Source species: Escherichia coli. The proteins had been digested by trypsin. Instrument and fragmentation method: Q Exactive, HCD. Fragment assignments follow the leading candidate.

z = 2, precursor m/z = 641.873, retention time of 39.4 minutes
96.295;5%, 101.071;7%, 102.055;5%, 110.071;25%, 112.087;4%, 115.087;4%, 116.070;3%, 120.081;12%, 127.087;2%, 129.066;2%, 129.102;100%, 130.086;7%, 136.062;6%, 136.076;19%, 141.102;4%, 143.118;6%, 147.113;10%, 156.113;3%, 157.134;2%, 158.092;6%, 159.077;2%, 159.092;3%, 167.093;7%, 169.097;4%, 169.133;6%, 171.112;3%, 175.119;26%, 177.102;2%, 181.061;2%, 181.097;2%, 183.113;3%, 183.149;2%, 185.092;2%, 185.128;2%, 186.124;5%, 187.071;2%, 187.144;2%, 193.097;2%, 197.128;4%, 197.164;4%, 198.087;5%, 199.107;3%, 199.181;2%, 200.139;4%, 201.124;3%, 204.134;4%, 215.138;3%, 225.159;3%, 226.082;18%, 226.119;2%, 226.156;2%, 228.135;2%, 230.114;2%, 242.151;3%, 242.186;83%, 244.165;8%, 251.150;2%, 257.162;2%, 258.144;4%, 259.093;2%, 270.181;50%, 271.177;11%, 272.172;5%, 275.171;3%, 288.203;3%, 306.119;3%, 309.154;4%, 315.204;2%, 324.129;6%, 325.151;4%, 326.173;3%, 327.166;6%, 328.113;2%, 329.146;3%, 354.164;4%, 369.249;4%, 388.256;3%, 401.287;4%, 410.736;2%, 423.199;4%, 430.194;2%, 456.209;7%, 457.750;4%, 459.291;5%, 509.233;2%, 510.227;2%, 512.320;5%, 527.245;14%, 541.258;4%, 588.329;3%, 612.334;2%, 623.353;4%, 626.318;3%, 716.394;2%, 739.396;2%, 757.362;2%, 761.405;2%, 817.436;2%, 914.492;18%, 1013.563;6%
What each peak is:
147.113 → y1 +K
275.171 → y2 +Q
388.256 → y3 +I
459.291 → y4 +A
588.329 → y5 +E
716.394 → y6 +Q
817.436 → y7 +T
914.492 → y8 +P
457.750 → y8^2+
1013.563 → y9 +V
270.181 → b2 +(cam)-VL
369.249 → b3 +V
130.086 → y1-NH3
257.162 → y2-H2O
258.144 → y2-NH3
129.102 → a1
242.186 → a2
157.134 → int AI-CO
169.133 → int VP-CO
171.112 → int PT-CO
181.097 → int PT-H2O
185.128 → int AI
197.128 → int VP
199.107 → int PT
230.114 → int TQ
242.151 → int IQ
309.154 → int PTQ-H2O
327.166 → int PTQ
329.146 → int QEA
430.194 → int TQEA
456.209 → int PTQE
527.245 → int PTQEA
101.071 → Q immonium
102.055 → E immonium
Assignment: (cam)-VLVPTQEAIQK
Probability: 65%
Observed mass: 1281.731 Da